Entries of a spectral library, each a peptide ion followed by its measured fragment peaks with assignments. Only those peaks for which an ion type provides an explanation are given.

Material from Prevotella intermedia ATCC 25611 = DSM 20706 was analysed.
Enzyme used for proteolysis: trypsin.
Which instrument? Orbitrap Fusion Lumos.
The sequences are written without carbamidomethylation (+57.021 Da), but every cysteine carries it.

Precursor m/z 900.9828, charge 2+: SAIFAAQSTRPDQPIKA
120.08, 174 imm(F)
159.08, 137 b(2)
218.15, 508 y(2)
226.12, 359 int QP
272.16, 582 b(3)
339.24, 150 int PIK
341.14, 139 int PDQ
428.28, 176 y(4)
490.26, 125 b(5)
539.32, 233 y(5)-NH3
768.42, 118 y(7)
1025.57, 113 y(9)
1033.54, 279 b(10)
1112.60, 243 y(10)
1222.65, 181 y(11)-H2O
1240.66, 248 y(11)
1245.62, 999 b(12)
1311.70, 493 y(12)
1373.68, 464 b(13)
1382.73, 392 y(13)
1529.79, 299 y(14)
1555.81, 318 a(15)
1583.81, 159 b(15)
Certainty: secure